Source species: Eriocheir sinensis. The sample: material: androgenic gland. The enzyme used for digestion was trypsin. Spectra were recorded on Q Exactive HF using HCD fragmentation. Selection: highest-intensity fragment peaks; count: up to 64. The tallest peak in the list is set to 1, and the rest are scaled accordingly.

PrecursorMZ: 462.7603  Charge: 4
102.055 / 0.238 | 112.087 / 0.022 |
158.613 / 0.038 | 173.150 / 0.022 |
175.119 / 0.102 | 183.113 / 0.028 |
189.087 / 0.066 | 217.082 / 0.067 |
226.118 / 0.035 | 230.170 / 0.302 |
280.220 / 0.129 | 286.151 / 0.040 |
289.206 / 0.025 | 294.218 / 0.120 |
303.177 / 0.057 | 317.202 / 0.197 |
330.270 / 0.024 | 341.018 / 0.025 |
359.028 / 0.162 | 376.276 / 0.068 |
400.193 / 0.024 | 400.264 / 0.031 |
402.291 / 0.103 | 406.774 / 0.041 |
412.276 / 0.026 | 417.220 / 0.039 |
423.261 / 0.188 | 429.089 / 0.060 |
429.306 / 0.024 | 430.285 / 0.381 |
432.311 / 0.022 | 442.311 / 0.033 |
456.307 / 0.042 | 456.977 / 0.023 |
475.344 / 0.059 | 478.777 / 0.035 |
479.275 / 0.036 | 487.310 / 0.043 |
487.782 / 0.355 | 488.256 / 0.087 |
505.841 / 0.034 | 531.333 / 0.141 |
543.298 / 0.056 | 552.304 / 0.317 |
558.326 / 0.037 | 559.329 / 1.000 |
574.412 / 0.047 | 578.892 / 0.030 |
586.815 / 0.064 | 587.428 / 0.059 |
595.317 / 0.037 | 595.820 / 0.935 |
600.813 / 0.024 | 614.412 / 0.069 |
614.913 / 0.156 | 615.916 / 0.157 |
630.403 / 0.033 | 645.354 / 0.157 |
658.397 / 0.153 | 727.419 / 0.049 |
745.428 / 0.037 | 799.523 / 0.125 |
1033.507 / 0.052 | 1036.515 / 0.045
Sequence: (tmt)-SLEVSEEK(tmt)ANQR
Reliability: 99%
PTMs: a TMT 6/10/11-plex tag on the N-terminus and a TMT 6/10/11-plex tag on K8
Molecular formula: C72[13C]8H136N20[15N]2O27
Error: -1.8 ppm
Share of listed intensity explained: 74%
Bonds covered: 11 of 11
Source protein: Tropomyosin (A4URH3)
Residues: 206-217
Precursor neutral mass: 1847.012 Da
Fragment ions:
102.055 → Imm-E
112.087 → Imm-R-NH3
175.119 → y1
189.087 → int. SE-CO
217.082 → int. SE
230.170 → intact tag
286.151 → y2-NH3
289.206 → a1
303.177 → y2
317.202 → b1
400.193 → y3-NH3
402.291 → a2
412.276 → b2-H2O
417.220 → y3
423.261 → y5++
430.285 → b2
478.777 → y6-H2O++
479.275 → y6-H2O++ isotope
487.310 → int. EK(tmt)
487.782 → y6++
488.256 → y4
531.333 → a3
543.298 → y7-H2O++
552.304 → y7++
559.329 → b3
586.815 → y8-H2O++
595.820 → y8++
630.403 → a4
645.354 → y9++
658.397 → b4
727.419 → b5-H2O
745.428 → b5